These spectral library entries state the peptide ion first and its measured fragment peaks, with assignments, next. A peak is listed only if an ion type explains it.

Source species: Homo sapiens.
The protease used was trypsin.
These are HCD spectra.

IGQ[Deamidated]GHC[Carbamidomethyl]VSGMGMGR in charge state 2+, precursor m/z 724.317
110.0711	20	Imm-H
167.0929	10	GH-CO internal
175.1190	18	y1
187.0713	9	GQ[Deamidated] internal
195.0876	20	GH internal
232.1404	12	y2
298.0968	11	HC[Carbamidomethyl] internal
381.1516	18	GQ[Deamidated]GH internal
420.2020	24	y4
466.2407	25	a5
494.2350	23	b5
546.2307	67	y10^2
574.7414	29	y11^2
608.2645	30	y6
630.2570	16	y12-H2O^2
639.2625	24	y12^2
654.2663	17	b6
658.7684	11	y13-H2O^2
667.7733	70	y13^2
695.2962	100	y7
794.3643	78	y8
Probability: 99%

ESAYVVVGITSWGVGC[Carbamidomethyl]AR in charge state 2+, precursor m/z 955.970
136.0758	60	Imm-Y
175.1196	15	y1
199.0714	11	b2-H2O
199.1445	10	VV internal
235.1080	10	AY internal
235.1439	10	YV-CO internal
263.1393	13	YV internal
270.1087	25	b3-H2O
288.1189	30	b3
304.1292	7	SAY-H2O internal
322.1400	18	SAY internal
334.1765	10	AYV internal
421.2088	16	SAYV internal
423.1865	18	a4
433.1726	18	b4-H2O
451.1824	20	b4
463.2084	18	y4
522.2561	11	a5
532.2416	18	b5-H2O
550.2512	20	b5
602.2693	7	y6-NH3
619.2980	26	y6
631.3087	9	b6-H2O
649.3192	10	b6
805.3794	18	y7
892.4114	24	y8
993.4584	52	y9
1106.5432	17	y10
1163.5641	100	y11
1262.6329	59	y12
1361.7009	46	y13
1460.7693	12	y14
Probability: 90%

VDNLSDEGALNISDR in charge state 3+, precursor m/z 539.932
102.0556	23	Imm-E
173.1291	12	LS-CO internal
175.1194	53	y1
183.1131	21	LS-H2O internal
187.1086	9	a2
200.1400	27	NL-CO internal
201.1239	46	LS internal
215.1035	12	b2
228.1348	20	NL internal
230.0776	8	DN internal
329.1463	20	b3
377.1785	63	y3
490.2635	46	y4
587.2797	23	y5-NH3
604.3064	100	y5
717.3914	30	y6
830.3538	8	b8
845.4476	12	y8
901.3976	11	b9
Probability: 99%